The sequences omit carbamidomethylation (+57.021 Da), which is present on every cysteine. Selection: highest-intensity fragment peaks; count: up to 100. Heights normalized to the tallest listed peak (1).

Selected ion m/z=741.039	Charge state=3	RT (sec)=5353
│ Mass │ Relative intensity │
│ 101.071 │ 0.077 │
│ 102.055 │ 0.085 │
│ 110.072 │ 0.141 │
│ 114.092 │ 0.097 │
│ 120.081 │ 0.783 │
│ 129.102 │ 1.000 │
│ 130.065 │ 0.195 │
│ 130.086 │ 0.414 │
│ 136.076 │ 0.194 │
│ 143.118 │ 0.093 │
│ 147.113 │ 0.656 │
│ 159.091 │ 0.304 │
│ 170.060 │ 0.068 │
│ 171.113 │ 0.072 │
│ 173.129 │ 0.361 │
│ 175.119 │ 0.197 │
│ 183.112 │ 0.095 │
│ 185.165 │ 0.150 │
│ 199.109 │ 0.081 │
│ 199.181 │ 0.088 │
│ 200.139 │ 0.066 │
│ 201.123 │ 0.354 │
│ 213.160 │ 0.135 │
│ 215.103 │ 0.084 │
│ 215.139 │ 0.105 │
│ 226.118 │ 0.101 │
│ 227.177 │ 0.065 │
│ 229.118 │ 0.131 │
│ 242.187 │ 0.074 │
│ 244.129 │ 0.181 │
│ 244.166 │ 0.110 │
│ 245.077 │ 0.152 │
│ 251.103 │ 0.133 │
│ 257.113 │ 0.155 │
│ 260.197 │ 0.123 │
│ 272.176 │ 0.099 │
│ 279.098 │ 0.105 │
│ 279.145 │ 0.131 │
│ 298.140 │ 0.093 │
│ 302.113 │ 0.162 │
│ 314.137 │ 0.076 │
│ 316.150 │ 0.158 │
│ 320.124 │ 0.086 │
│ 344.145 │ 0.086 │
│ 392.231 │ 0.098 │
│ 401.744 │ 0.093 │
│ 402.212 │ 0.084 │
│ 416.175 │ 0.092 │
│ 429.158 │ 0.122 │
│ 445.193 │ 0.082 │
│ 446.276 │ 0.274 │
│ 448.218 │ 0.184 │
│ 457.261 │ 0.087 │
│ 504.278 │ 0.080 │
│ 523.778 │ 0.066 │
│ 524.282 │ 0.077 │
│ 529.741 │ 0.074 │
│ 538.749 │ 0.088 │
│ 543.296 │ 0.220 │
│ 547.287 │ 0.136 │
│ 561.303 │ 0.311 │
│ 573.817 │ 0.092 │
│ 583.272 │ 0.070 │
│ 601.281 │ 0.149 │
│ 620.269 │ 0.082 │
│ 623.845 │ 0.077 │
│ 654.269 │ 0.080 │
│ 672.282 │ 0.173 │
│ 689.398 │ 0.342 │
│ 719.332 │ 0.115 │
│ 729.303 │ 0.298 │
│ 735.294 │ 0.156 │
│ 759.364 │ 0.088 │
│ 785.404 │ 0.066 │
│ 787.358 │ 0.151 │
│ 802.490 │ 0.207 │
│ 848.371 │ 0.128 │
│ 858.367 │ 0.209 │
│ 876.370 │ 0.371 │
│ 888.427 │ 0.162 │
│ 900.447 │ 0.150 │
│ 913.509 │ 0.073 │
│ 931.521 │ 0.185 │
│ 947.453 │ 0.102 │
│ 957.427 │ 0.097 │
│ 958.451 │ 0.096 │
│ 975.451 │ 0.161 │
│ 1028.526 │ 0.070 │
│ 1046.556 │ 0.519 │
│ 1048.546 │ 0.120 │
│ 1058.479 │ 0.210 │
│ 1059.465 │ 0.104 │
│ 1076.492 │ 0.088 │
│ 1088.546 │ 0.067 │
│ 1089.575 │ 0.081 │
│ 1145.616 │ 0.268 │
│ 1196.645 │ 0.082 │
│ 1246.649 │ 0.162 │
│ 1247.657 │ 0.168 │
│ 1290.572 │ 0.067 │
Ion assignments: E immonium 102.055, a(1) 114.092, F immonium 120.081, y(1)-H2O 129.102, y(1)-NH3 130.086, y(1) 147.113, W immonium 159.091, VT-CO internal 173.129, VT-H2O internal 183.112, VT internal 201.123, VD internal 215.103, a(2) 229.118, y(2)-H2O 242.187, DK internal 244.129, DE internal 245.077, b(2) 257.113, y(2) 260.197, TVD-H2O internal 298.140, DW internal 302.113, b(3) 314.137, TVD internal 316.150, DGF internal 320.124, VDE internal 344.145, y(6)^2 401.744, DGDK internal 416.175, b(4) 429.158, TVDE internal 445.193, y(3) 446.276, KDGF internal 448.218, y(7)-H2O^2 457.261, y(8)^2 523.778, y(8)^2 13C 524.282, b(10)-H2O^2 529.741, b(10)^2 538.749, y(4)-H2O 543.296, y(4) 561.303, y(10)^2 623.845, b(6)-H2O 654.269, b(6) 672.282, y(5) 689.398, b(7) 729.303, y(6) 802.490, b(8)-H2O 858.367, b(8) 876.370, b(16)^2 888.427, y(7)-H2O 913.509, y(7) 931.521, b(9)-H2O 957.427, b(9) 975.451, y(8)-H2O 1028.526, y(8) 1046.556, b(10)-H2O 1058.479, b(10)-NH3 1059.465, b(10) 1076.492, y(9) 1145.616, y(10) 1246.649, y(10) 13C 1247.657, b(12) 1290.572
First choice: (fo)-IDGDKDGFVTVDELKDWIK, favoured

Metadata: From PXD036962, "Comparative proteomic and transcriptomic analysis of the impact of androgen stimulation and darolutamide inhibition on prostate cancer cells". The sample was prepared from Homo sapiens. Experimental condition: strain: VCaP; material: prostate cancer cell line. Peptides were generated by digestion with trypsin. The mass spectrometer used was Q Exactive Plus, with HCD as the fragmentation method.